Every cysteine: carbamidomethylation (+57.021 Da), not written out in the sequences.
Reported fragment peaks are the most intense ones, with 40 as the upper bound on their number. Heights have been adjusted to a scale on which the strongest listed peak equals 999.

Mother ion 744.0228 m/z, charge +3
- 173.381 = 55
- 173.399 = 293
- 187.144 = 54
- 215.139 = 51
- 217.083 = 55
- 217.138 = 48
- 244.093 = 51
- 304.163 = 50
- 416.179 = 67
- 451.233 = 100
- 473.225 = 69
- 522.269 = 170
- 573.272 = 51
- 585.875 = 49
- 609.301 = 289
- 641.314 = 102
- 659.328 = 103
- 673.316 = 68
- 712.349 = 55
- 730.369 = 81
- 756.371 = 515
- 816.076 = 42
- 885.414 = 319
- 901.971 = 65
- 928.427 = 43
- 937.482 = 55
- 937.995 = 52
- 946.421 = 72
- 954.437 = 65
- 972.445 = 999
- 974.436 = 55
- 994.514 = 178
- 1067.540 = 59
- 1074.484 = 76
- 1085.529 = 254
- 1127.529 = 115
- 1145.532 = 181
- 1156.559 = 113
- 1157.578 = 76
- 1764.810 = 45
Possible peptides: {"LTEESVATDQALSEFSAFER": 0.99}
Molecular formula: C96H148N24O37 | Calculated mass: 2229.0437 Da | Precursor mass error: +1.3 ppm | Explained intensity: 74% | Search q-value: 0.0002 | From protein: Magnesium transporter MgtE (FEAC_05550, A0A0D8FXD7) | Position in protein: 62-81 | Taxon: Ferrimicrobium acidiphilum | Observed mass: 2229.047 Da
Fragment matches: 187.144 a2, 215.139 b2, 217.083 internal-ES, 244.093 internal-DQ, 304.163 y2, 416.179 internal-ATDQ, 451.233 y3, 473.225 b4, 522.269 y4, 609.301 y5, 641.314 b6-H2O, 659.328 b6, 712.349 b7-H2O, 730.369 b7, 756.371 y6, 885.414 y7, 928.427 b9-H2O, 954.437 y8-H2O, 972.445 y8, 1085.529 y9, 1127.529 b11-H2O, 1145.532 b11, 1156.559 y10

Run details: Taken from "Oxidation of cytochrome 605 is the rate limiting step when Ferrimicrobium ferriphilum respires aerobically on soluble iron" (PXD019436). The biological material was derived from Ferrimicrobium acidiphilum DSM 19497. Sample details: run type: fraction series; strain: DSM 19497; material: cells; fraction: basic reverse phase fraction 07. Proteolysis: trypsin. Fragmentation was carried out by HCD, with Orbitrap Fusion as the instrument.